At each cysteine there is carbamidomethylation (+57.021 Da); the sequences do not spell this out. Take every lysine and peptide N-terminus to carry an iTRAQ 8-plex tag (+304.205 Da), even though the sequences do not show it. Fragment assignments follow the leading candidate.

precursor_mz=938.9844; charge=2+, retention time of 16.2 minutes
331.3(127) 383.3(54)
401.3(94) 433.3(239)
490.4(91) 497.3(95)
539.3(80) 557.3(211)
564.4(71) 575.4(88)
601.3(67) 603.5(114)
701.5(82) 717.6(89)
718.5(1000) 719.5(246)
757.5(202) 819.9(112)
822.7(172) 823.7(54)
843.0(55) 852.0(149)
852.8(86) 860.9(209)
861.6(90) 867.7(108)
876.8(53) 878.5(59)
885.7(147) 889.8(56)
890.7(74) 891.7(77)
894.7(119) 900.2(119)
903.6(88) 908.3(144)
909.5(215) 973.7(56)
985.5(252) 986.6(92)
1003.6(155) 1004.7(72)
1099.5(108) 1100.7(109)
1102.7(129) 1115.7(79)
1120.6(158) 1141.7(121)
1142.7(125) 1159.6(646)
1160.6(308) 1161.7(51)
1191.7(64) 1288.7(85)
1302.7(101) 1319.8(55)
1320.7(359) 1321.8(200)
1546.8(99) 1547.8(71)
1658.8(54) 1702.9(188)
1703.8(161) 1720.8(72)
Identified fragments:
mz,ion
331.3,y2
557.3,y4
757.5,y6
1159.6,y10
433.3,b1
490.4,b2
603.5,b3
718.5,b4
890.7,b6
1120.6,b8
1191.7,b9
1320.7,b10
1546.8,b12
1702.9,b13
852.0,b13++
539.3,y4-H2O
1141.7,y10-H2O
1142.7,y10-NH3
701.5,b4-NH3
973.7,b7-H2O
1102.7,b8-H2O
1302.7,b10-H2O
843.0,b13-H2O++
575.4,a3
719.5,b4 iso1
1160.6,y10 iso1
1321.8,b10 iso1
1547.8,b12 iso1
1703.8,b13 iso1
What it could be: {"QGLDTATEAEPERR": "99%"}
Chemical formula: C70[13C]7H129N24[15N]O29 | Theoretical neutral mass: 1875.9593 Da | Mass error: -2.7 ppm | Matched intensity: 61% | Bonds covered: 10 of 13 | From protein: Family with sequence similarity 83, member H (Fam83h, A0A0G2K8J4) | Order taken from the database: T5-A6, T7-E8, P11-E12

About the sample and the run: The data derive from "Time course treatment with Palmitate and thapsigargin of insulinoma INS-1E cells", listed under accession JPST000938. The sample was obtained from Rattus rattus. Sample conditions: material: INS-1E insulinoma cells; strain: INS-1E. Enzyme used for proteolysis: trypsin. How were the spectra acquired? On LTQ Orbitrap Velos, using CID. Fragment tolerance: 0.5 m/z.